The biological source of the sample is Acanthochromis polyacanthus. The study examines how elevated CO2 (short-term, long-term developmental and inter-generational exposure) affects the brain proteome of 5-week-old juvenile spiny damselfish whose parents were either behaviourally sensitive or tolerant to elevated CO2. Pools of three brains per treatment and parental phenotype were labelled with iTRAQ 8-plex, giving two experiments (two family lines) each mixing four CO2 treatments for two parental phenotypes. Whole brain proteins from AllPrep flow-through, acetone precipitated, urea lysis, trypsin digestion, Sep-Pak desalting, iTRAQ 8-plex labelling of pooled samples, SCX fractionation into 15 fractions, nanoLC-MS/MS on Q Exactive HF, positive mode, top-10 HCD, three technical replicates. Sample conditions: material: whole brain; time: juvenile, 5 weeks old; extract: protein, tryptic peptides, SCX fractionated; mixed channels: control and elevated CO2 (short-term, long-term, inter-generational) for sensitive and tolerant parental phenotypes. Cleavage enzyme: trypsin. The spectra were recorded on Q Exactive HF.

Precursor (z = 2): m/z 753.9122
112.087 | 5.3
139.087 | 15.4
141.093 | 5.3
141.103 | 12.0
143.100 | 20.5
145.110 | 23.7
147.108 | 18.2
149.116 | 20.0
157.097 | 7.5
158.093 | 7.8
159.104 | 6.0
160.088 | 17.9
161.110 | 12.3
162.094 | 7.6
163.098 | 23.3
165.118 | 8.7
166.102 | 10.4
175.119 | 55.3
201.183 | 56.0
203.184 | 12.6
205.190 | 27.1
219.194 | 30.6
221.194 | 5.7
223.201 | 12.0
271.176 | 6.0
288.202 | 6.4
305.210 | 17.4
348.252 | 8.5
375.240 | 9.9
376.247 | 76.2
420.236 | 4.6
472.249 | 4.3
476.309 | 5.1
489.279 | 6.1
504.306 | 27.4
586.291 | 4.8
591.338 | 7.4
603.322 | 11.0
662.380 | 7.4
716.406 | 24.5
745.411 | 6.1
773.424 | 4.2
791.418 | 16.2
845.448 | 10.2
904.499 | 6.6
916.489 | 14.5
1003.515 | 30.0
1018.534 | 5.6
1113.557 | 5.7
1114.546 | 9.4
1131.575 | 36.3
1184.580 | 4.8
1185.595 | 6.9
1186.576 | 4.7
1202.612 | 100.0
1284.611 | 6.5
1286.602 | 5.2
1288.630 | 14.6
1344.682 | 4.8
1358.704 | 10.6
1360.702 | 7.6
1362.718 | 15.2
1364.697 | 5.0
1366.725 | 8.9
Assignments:
175.119,y1
288.202,y2
375.240,y3
489.279,y4
603.322,y5
716.406,y6
845.448,y7
916.489,y8
1003.515,y9
1131.575,y10
376.247,b1
504.306,b2
591.338,b3
662.380,b4
791.418,b5
904.499,b6
1018.534,b7
158.093,y1-NH3
271.176,y2-NH3
472.249,y4-NH3
586.291,y5-NH3
1113.557,y10-H2O
1114.546,y10-NH3
773.424,b5-H2O
1202.612,b9-NH3
348.252,a1
476.309,a2
745.411,p-NH3(2+)
112.087,Imm-R-NH3
Candidate sequences: {"[iTRAQ8plex]-AQSAELNNSLR": "very strong"}
PTMs: an iTRAQ 8-plex tag on the N-terminus; Elemental formula: C55[13C]7H107N20[15N]O22; Error: -0.4 ppm; Bonds covered: 10 of 10; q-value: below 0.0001; Protein match: Sarcolemma associated protein b (A0A3Q1EWA1); Protein positions: 280-290; Species: Acanthochromis polyacanthus; Neutral mass: 1505.810 Da; Stretches of unproven order: none